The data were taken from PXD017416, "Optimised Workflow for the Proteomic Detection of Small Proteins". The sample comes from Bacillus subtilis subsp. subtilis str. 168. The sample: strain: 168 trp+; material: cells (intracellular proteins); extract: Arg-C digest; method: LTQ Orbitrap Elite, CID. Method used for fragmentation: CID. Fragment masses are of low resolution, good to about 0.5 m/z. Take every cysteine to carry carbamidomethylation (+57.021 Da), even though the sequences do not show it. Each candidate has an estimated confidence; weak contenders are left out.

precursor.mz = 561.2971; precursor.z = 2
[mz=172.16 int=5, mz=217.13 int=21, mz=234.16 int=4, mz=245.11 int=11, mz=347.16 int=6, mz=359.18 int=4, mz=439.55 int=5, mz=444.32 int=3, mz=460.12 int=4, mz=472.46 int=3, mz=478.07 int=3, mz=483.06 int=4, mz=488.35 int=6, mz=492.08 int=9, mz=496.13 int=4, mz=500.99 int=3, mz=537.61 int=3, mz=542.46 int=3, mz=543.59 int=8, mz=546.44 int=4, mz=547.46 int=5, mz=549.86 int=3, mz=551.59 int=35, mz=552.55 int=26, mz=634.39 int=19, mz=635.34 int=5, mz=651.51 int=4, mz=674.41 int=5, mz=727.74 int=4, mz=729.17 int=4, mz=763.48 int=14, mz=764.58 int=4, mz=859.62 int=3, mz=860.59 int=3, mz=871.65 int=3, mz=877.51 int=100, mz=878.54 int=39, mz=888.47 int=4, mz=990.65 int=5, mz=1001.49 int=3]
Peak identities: 234.16 is y2 +SK | 347.16 is y3 +L | 547.46 is y5 +TV | 634.39 is y6 +S | 763.48 is y7 +E | 877.51 is y8 +N | 990.65 is y9 +I | 245.11 is b2 +MI | 359.18 is b3 +N | 488.35 is b4 +E | 888.47 is b8 | 859.62 is y8-18 | 460.12 is a4 | 217.13 is a2 or y2-17 | 635.34 is y6 13C | 764.58 is y7 13C | 878.54 is y8 13C
Putative peptide: MINESTVLSK
Estimated probability: 99%
Runners-up: -
Modifications: none
Molecular formula: C47H84N12O17S
Calculated monoisotopic mass: 1120.5798 Da
Precursor mass error: -0.1 ppm
Explained intensity: 63%
Organism: Bacillus subtilis
Neutral mass: 1120.580 Da
Order not fixed by the main ion series: T6-V7, S9-K10